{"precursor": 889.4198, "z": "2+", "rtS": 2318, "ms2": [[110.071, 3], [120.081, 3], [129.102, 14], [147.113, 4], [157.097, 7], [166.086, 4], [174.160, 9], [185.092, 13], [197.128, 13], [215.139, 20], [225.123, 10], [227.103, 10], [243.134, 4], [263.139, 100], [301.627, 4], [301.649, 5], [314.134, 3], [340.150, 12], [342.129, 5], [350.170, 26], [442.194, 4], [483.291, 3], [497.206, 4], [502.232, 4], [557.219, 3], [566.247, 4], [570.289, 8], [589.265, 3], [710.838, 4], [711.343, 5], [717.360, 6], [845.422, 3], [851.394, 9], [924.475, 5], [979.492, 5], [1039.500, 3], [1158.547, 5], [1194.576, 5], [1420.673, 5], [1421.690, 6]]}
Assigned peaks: y1 +F = 166.086; y2 +P = 263.139; y3 +S = 350.170; y4 +M(ox) = 497.206; y8 = 851.394; y9 +K = 979.492; y11 +SQ = 1194.576; y13 +PE = 1420.673; y13 2+ = 710.838; b2 +EI = 243.134; b2-H2O = 225.123; b3-H2O = 340.150; b5-H2O = 566.247; a2 = 215.139; int. PS-CO = 157.097; int. PS = 185.092; int. PE = 227.103; int. PES = 314.134; int. DPE = 342.129; int. PESQ = 442.194; int. PSAVM(ox) = 502.232; int. PESQK = 570.289; int. PSAVM(ox)S = 589.265; imm F = 120.081; y13 2+ M+1 = 711.343
Candidates, best first:
#1 EIDPESQKPSAVM(ox)SPF (95%)
Modified residues: oxidation on M13
Calculated monoisotopic mass: 1776.8240 Da
Mass error: +0.6 ppm
Explained intensity: 76%
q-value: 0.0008
Protein match: Alpha-2-antiplasmin isoform X1 (serpinf2.L, A0A1L8HD88)
Protein positions: 229-244
Protein's organism: Xenopus laevis
Precursor neutral mass: 1776.825 Da
Peptide ends: one end was not made by the enzyme
Residues the ladder does not order: E1-I2, P4-E5, S6-Q7, P9-V12

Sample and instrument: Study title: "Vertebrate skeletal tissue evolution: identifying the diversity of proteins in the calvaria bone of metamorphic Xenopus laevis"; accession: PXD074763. Sample origin: Xenopus laevis. Conditions of this sample: material: calvaria bone (frontoparietal); time: stage NF60 (metamorphic tadpole). Enzymatic digestion was performed using trypsin. Instrument: Q Exactive HF-X, HCD.